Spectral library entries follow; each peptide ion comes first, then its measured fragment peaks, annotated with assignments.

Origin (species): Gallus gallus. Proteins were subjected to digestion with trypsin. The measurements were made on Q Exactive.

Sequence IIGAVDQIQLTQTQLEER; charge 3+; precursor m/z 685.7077
101.071;20% [Q immonium]
104.053;5%
110.072;11%
120.081;14%
129.095;19%
136.076;14%
143.110;6%
147.105;7%
159.095;11%
171.111;9%
173.120;4%
175.120;27% [y1]
183.129;6%
185.097;48%
187.124;8%
197.129;7%
199.180;52% [a2]
207.112;6%
215.130;11%
216.093;3%
227.167;24%
228.132;18%
230.102;13%
233.123;6%
235.138;6%
240.120;3%
242.149;17% [IGA internal]
244.104;18%
256.129;100%
261.115;4%
272.178;5%
284.184;11%
299.099;3%
304.162;12% [y2]
325.177;6%
327.216;8%
339.184;5%
341.210;8%
343.166;15%
355.202;56%
402.246;7%
426.282;4%
433.205;11% [y3]
454.297;4% [b5]
456.247;4% [VDQI internal]
468.261;7%
471.220;5%
485.237;4% [DQIQ internal]
530.305;16%
546.289;17% [y4]
567.280;4%
584.305;12%
614.319;6% [y10-H2O^2+]
617.351;6%
657.321;4% [y5-NH3]
659.347;14%
674.347;16% [y5]
680.361;5% [b7-NH3]
697.388;20% [b7]
730.387;7%
737.407;7%
773.421;5%
775.395;38% [y6]
787.406;56%
810.467;5% [b8]
885.429;11%
902.439;57%
938.518;6%
986.485;7% [y8-H2O]
997.509;6%
1004.503;45% [y8]
1015.520;38%
1099.565;7% [y9-H2O]
1117.584;26% [y9]
1227.627;12% [y10-H2O]
1245.646;22% [y10]
1301.718;10%
Confidence: 99%

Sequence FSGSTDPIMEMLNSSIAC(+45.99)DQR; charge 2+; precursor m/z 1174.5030
101.071;6% [Q immonium]
108.201;5%
110.072;15%
111.375;6%
115.087;7%
120.082;39% [F immonium]
130.083;5%
136.076;13%
138.055;9%
145.061;12% [SG internal]
147.114;7%
155.464;6%
157.097;5%
167.082;5%
172.509;6%
175.119;19% [y1]
183.149;29% [PI-CO internal]
185.090;6% [DP-CO internal]
187.073;5%
190.746;5%
199.087;12%
201.124;12% [SI internal]
207.114;9% [a2]
211.143;26% [PI internal]
213.086;9% [DP internal]
217.082;8% [TD internal]
221.078;12%
226.117;13%
229.155;63%
240.135;7%
267.110;10%
274.119;11% [b3-H2O]
286.101;6%
296.122;7%
303.178;100% [y2]
310.330;6%
315.131;11%
326.170;12% [DPI internal]
330.205;10%
343.124;12%
355.178;17%
357.252;11%
361.138;9% [GSTD internal]
379.163;9% [b4]
381.211;7%
386.178;7%
430.158;8%
434.205;7%
448.163;10%
471.228;17% [PIME internal]
483.214;8%
504.210;12%
521.188;6%
541.203;9%
559.215;13%
567.206;16% [y4]
577.226;12% [b6-H2O]
595.236;22% [b6]
638.234;40% [y5]
751.321;17% [y6]
838.354;20% [y7]
925.383;32% [y8]
1039.422;51% [y9]
1152.510;51% [y10]
1283.548;55% [y11]
1412.599;79% [y12]
1543.624;63% [y13]
1753.771;91% [y15]
Confidence: 99%